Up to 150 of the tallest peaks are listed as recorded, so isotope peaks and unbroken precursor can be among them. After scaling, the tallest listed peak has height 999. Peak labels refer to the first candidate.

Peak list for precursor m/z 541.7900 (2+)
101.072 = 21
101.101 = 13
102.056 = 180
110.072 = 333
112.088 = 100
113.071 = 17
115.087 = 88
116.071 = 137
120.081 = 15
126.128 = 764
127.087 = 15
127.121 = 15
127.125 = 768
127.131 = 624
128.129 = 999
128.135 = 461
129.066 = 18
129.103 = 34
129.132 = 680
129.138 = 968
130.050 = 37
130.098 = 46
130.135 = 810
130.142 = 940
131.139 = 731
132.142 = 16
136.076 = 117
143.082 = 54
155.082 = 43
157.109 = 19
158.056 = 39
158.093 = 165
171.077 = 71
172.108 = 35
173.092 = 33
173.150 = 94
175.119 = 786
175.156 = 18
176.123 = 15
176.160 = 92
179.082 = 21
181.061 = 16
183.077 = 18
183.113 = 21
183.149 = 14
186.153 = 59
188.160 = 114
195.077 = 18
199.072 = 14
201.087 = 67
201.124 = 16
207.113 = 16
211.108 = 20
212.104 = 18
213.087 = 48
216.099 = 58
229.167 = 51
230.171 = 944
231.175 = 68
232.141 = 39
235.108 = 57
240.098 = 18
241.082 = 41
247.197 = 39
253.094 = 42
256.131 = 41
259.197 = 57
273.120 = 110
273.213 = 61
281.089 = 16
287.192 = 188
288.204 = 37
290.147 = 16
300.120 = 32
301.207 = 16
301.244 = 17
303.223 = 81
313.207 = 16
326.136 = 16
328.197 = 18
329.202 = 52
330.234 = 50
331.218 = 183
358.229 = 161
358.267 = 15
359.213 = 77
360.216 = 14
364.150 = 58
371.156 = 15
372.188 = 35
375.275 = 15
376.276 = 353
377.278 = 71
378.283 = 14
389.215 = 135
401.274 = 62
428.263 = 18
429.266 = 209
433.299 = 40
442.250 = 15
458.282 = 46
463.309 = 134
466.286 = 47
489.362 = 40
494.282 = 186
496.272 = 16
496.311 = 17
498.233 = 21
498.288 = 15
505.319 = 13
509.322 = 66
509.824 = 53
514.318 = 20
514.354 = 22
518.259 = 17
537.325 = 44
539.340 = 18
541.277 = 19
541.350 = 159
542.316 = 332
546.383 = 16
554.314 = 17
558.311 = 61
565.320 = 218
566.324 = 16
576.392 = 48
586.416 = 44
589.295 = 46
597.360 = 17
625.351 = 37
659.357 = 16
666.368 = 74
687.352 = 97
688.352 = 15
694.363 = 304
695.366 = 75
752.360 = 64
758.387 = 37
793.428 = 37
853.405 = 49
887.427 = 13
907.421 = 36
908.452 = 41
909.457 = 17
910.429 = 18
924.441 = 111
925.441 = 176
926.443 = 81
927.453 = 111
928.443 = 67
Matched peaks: 175.119 -> y1 +R, 290.147 -> y2 +D, 389.215 -> y3 +V, 518.259 -> y4 +E, 589.295 -> y5 +A, 752.360 -> y6 +Y, 331.218 -> b1 +(tmt)-T, 494.282 -> b2 +Y, 565.320 -> b3 +A, 694.363 -> b4 +E, 793.428 -> b5 +V, 908.452 -> b6 +D, 157.109 -> y1-H2O, 158.093 -> y1-NH3, 273.120 -> y2-NH3, 372.188 -> y3-NH3, 303.223 -> a1, 466.286 -> a2, 537.325 -> a3, 666.368 -> a4, 364.150 -> YAE internal, 102.056 -> imm(E), 112.088 -> imm(R-NH3), 136.076 -> imm(Y), 230.171 -> tag ion, 126.128 -> reporter ion, 127.121 -> reporter ion, 127.125 -> reporter ion, 127.131 -> reporter ion, 128.129 -> reporter ion, 128.135 -> reporter ion, 129.132 -> reporter ion, 129.138 -> reporter ion, 130.135 -> reporter ion, 130.142 -> reporter ion, 131.139 -> reporter ion, 132.142 -> reporter ion M+1, 176.123 -> y1 M+1, 231.175 -> tag ion M+1, 566.324 -> b3 M+1, 695.366 -> b4 M+1, 909.457 -> b6 M+1
Ranking:
1) (tmt)-TYAEVDR (prob. 0.99)
Modifications: a TMT 6/10/11-plex tag on the N-terminus | Formula: C44[13C]4H76N11[15N]O16 | Calculated mass: 1081.5607 Da | Intensity explained: 67% | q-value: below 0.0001 | Protein's organism: Mus musculus

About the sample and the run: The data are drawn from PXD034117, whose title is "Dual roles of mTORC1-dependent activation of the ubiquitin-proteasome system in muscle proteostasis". The specimen is from Mus musculus. Gastrocnemius or tibialis anterior lysed in SDC, trypsin digested, TMT 10-plex labeled, high-pH fractionated into 12 fractions; nanoLC (EASY-nLC 1000, C18, 90 min gradient) on Q Exactive HF, HCD. Sample conditions: material: skeletal muscle. Protein digestion was performed with trypsin. MS/MS acquired on Q Exactive HF.